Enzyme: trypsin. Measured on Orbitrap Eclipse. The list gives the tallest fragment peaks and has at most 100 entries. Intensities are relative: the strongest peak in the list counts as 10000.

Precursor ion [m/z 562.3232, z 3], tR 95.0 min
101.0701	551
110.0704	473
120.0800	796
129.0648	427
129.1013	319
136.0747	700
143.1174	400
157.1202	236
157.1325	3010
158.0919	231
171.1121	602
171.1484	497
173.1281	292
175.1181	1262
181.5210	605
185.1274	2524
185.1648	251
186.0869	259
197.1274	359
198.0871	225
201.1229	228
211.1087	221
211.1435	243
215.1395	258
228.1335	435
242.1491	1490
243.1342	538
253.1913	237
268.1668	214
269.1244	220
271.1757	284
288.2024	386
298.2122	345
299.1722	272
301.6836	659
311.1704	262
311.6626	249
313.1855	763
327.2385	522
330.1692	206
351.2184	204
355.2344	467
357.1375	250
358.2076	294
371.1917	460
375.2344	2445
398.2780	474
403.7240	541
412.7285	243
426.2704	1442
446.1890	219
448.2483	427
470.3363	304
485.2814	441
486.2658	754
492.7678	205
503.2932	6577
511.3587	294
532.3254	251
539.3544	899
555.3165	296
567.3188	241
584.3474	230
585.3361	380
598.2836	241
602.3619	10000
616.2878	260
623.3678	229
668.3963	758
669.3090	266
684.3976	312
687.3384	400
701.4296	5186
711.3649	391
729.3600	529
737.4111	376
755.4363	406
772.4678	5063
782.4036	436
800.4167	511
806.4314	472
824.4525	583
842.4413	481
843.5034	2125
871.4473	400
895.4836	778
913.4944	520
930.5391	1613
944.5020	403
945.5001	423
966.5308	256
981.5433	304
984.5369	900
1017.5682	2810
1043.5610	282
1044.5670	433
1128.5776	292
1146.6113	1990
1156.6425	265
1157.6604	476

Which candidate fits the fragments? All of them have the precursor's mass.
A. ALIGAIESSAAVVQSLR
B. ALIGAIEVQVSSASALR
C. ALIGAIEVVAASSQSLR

Option A, ALIGAIESSAAVVQSLR. b and y ions that find a matching peak: 22 for A, 10 for B and 12 for C.

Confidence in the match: very high
Fragment assignments: 175.1181 y1, 288.2024 y2, 375.2344 y3, 503.2932 y4, 602.3619 y5, 301.6836 y5^2, 701.4296 y6, 351.2184 y6^2, 772.4678 y7, 843.5034 y8, 930.5391 y9, 1017.5682 y10, 1146.6113 y11, 185.1274 b2, 298.2122 b3, 355.2344 b4, 426.2704 b5, 539.3544 b6, 668.3963 b7, 755.4363 b8, 913.4944 b10, 984.5369 b11, 158.0919 y1-17, 271.1757 y2-17, 358.2076 y3-17, 485.2814 y4-18, 486.2658 y4-17, 584.3474 y5-18, 585.3361 y5-17, 684.3976 y6-17, 737.4111 b8-18, 824.4525 b9-18, 895.4836 b10-18, 966.5308 b11-18, 157.1325 a2, 327.2385 a4, 398.2780 a5, 511.3587 a6, 129.0648 internal GA, 143.1174 internal IG-28, 171.1121 internal IG, 173.1281 internal SL-28, 201.1229 internal SL, 215.1395 internal IE-28, 228.1335 internal VQ, 242.1491 internal IGA, 243.1342 internal IE, 371.1917 internal GAIE, 101.0701 Q immonium